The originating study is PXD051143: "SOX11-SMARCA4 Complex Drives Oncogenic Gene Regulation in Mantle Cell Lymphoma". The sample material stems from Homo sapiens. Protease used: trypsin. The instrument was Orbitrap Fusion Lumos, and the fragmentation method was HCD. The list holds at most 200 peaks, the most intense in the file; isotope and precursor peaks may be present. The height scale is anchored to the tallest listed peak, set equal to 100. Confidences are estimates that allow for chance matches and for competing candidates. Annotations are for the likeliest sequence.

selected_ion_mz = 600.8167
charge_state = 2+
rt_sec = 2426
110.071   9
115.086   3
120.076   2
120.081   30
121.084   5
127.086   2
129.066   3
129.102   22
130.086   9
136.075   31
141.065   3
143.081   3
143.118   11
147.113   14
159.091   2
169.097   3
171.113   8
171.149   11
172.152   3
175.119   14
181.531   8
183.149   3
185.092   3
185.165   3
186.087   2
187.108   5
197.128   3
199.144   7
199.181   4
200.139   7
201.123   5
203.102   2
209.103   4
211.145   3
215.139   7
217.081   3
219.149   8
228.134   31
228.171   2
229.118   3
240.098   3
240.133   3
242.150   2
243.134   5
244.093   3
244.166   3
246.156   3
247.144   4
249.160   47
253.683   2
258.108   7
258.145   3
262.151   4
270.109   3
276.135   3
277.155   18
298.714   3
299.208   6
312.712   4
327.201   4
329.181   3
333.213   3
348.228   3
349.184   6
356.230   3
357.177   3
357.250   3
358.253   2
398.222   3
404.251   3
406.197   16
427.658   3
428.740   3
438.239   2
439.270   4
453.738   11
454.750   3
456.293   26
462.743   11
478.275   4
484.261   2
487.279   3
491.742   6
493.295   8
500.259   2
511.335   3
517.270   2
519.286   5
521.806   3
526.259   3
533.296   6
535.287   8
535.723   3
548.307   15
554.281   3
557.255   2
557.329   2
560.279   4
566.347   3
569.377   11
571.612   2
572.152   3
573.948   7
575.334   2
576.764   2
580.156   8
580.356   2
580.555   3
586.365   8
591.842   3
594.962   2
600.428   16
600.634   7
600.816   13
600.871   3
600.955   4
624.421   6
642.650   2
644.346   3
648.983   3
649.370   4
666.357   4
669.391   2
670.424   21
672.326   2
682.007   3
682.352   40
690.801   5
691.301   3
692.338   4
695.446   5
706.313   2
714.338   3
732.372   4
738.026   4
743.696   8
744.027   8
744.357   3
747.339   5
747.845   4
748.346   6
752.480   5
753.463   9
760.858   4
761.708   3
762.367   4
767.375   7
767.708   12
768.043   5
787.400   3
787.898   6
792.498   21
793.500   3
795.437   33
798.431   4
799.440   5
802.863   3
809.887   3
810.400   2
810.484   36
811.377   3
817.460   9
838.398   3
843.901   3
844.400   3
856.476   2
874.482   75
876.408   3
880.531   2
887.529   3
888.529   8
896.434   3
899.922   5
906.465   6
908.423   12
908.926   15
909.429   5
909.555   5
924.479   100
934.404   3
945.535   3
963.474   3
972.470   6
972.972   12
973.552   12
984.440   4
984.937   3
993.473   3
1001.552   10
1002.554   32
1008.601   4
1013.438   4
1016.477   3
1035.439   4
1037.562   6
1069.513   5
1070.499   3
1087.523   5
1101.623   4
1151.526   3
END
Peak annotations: 175.119 = y1+ +R, 262.151 = y2+ +S, 349.184 = y3+ +S, 535.287 = y4+ +K(cm), 682.352 = y5+ +F, 795.437 = y6+ +I, 398.222 = y6++, 924.479 = y7+ +E, 462.743 = y7++, 1037.562 = y8+ +I, 277.155 = b2+ +YI, 406.197 = b3+ +E, 519.286 = b4+ +I, 666.357 = b5+ +F, 517.270 = y4-H2O+, 906.465 = y7-H2O+, 453.738 = y7-H2O++, 249.160 = a2+, 600.816 = parent++, 120.081 = imm. F, 136.075 = imm. Y, 121.084 = imm. F 13C
Candidate sequences:
1) YIEIFK(cm)SSR | 75%
Observed mass: 1199.619 Da